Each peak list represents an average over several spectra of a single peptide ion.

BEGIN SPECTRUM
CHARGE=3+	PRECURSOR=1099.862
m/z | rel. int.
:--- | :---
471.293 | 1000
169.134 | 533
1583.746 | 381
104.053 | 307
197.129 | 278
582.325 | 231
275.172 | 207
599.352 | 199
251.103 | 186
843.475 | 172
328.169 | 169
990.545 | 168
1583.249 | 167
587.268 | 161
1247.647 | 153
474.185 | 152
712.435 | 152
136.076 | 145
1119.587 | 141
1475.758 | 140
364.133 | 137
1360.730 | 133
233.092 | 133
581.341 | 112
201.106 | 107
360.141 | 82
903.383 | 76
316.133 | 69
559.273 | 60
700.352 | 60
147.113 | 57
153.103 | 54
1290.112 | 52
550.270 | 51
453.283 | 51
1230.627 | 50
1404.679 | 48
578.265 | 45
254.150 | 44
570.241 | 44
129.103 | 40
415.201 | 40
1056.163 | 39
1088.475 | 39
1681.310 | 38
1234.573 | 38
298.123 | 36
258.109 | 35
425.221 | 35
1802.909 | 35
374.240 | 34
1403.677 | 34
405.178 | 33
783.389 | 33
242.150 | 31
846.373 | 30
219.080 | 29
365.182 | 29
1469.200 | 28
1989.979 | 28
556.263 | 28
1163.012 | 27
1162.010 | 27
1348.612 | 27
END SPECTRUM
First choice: VPMM[Oxidation]NIINGGEHADNNVDIQEFMIQPVGAK
Confidence: 80%
Competing matches: VPM[Oxidation]MNIINGGEHADNNVDIQEFMIQPVGAK (10%); VPMMNIINGGEH[Oxidation]ADNNVDIQEFMIQPVGAK (5%)
Same sequence; the site is what is uncertain.
Source protein: Enolase (eno, P0A6P9) | Organism: Escherichia coli
Peak labels for the first candidate: 147.11 y1, 275.17 y3, 374.24 y4, 471.29 y5, 599.35 y6, 712.44 y7, 843.48 y8, 990.55 y9, 1119.59 y10, 1247.65 y11, 1360.73 y12, 1475.76 y13, 1802.91 y16, 197.13 b2, 328.17 b3, 129.10 y1-H2O, 582.33 y6-NH3, 1230.63 y11-NH3, 1290.11 y24-NH3 2+, 1403.68 y26-NH3 2+, 169.13 a2, 242.15 int(IQ), 254.15 int(PVG), 258.11 int(QE), 405.18 int(QEF), 104.05 M immonium

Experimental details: The analysed material came from Escherichia coli. Fragmentation technique: HCD.